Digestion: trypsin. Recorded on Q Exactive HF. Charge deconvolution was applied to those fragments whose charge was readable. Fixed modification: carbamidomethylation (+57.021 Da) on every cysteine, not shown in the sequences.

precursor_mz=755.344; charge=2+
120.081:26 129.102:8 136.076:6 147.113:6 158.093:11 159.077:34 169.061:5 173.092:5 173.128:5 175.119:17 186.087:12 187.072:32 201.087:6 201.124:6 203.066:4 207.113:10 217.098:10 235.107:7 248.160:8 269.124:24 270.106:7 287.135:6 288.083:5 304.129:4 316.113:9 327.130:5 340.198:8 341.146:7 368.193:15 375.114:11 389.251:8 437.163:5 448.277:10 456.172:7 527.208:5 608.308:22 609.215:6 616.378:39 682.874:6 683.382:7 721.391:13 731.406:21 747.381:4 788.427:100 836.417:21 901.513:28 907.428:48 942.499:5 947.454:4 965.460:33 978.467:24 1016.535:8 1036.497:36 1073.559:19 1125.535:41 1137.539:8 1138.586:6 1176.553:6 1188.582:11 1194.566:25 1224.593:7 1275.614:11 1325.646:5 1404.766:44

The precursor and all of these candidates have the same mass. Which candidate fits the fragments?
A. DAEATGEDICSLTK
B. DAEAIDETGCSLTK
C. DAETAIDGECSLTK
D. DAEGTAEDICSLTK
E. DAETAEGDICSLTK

Answer D: DAEGTAEDICSLTK. Matches (b and y ions) = 10 for A, 7 for B, 7 for C, 12 for D and 9 for E.

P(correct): 0.99
Identified fragments:
y1-H2O: 129.102
y1: 147.113
a2: 159.077
b2-H2O: 169.061
b2: 187.072
y2: 248.160
b3: 316.113
y4: 448.277
b5-H2O: 456.172
b6-H2O: 527.208
y5: 608.308
y6: 721.391
y7: 836.417
y8-H2O: 947.454
y8: 965.460
y9: 1036.497
y10: 1137.539
y11-H2O: 1176.553
y11: 1194.566